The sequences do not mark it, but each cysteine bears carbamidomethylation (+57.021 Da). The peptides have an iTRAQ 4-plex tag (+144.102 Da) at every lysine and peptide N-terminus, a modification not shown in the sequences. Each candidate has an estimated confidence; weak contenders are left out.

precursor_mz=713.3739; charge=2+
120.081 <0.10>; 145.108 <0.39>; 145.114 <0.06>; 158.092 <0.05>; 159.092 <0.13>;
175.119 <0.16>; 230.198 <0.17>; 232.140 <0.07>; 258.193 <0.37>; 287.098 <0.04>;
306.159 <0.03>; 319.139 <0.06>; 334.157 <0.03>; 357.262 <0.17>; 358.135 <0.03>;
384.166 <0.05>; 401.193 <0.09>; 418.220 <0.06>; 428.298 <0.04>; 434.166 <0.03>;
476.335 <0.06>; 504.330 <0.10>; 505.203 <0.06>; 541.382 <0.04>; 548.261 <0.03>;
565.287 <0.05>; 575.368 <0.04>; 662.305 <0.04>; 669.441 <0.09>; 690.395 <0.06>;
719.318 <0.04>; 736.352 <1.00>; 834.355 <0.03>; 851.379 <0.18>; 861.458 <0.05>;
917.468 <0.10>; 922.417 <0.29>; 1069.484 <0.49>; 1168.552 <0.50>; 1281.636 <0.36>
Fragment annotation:
y1 +R 175.119
y2 +G 232.140
y3 +W 418.220
y4 +F 565.287
y6 +GN 736.352
y7 +D 851.379
y8 +A 922.417
y9 +F 1069.484
y10 +V 1168.552
b1 +I 258.193
b2 +V 357.262
b3 +F 504.330
b4 +A 575.368
b5 +D 690.395
b7 +GN 861.458
y1-NH3 158.092
y3-NH3 401.193
y4-NH3 548.261
y5-NH3 662.305
y7-NH3 834.355
a1 230.198
a3 476.335
int(DGN) 287.098
int(FW-CO) 306.159
int(GNF) 319.139
int(FW) 334.157
int(ADGN) 358.135
int(DGNF) 434.166
immonium F 120.081
immonium W 159.092
cleaved tag 145.108
Rank 1: IVFADGNFWGR (near certain)
Modifications: only the fixed ones | Chemical formula: C65[13C]3H96N17[15N]O16 | Calculated mass: 1424.7323 Da | Mass error: +0.7 ppm | Matched intensity: 85% | Protein match: Ornithine aminotransferase, mitochondrial (Oat, P29758) | Species: Mus musculus | Neutral mass: 1424.733 Da | Stretches of unproven order: G6-N7

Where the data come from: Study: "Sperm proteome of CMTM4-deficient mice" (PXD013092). This one is from Mus musculus. The sample: material: sperm; itraq mix: Cmtm4 knockout and wild type. Peptides were generated by digestion with trypsin. The instrument in this experiment was Q Exactive.